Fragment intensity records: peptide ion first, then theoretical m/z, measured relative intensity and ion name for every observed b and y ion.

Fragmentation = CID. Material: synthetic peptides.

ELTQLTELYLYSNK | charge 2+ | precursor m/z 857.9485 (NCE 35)
261.156	3	y2
344.182	2	b3
348.188	32	y3
472.240	4	b4
511.251	55	y4
585.324	16	b5
624.335	50	y5
686.372	13	b6
736.885	22	y12++
787.398	68	y6
815.415	10	b7
900.483	43	y7
928.499	20	b8
1029.525	43	y8
1091.562	21	b9
1130.573	100	y9
1204.646	25	b10
1243.657	34	y10
1367.709	23	b11
1371.715	10	y11
1454.741	5	b12
1472.763	8	y12

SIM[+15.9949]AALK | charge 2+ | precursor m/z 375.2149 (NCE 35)
147.113	4	y1
201.123	24	b2
201.639	2	y4++
260.197	3	y2
275.157	2	y5++
331.234	5	y3
348.159	8	b3
402.271	12	y4
419.196	1	b4
490.233	3	b5
549.307	100	y5
603.317	4	b6

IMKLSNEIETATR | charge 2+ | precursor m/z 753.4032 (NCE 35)
245.132	2	b2
276.167	1	y2
347.204	2	y3
373.227	6	b3
448.251	13	y4
486.311	24	b4
573.343	4	b5
577.294	13	y5
631.341	100	y11++
687.386	4	b6
690.378	18	y6
696.861	11	y12++
816.428	6	b7
819.421	8	y7
929.512	5	b8
933.464	16	y8
1020.496	74	y9
1058.555	6	b9
1133.580	45	y10
1159.603	2	b10
1230.640	1	b11
1261.675	8	y11
1331.688	1	b12

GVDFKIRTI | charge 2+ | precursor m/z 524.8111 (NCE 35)
157.097	4	b2
233.150	4	y2
272.124	21	b3
315.719	7	y5++
389.251	100	y3
408.740	12	b7++
419.193	7	b4
446.766	59	y7++
459.264	16	b8++
496.300	7	y8++
502.335	82	y4
547.287	2	b5
630.430	40	y5
660.372	11	b6
777.498	19	y6
816.473	5	b7
892.525	18	y7
917.520	2	b8

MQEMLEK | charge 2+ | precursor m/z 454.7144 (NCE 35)
147.113	3	y1
260.106	28	b2
260.644	4	y4++
276.155	4	y2
389.149	19	b3
520.189	14	b4
633.273	3	b5
649.323	100	y5
762.316	6	b6
777.381	37	y6

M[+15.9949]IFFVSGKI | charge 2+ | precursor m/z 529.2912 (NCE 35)
260.197	3	y2
261.127	29	b2
317.218	13	y3
404.250	50	y4
408.195	39	b3
455.773	16	y8++
463.744	85	b8++
503.319	29	y5
555.264	11	b4
650.387	39	y6
654.332	35	b5
741.364	13	b6
797.456	100	y7
798.385	60	b7
910.540	4	y8
926.480	21	b8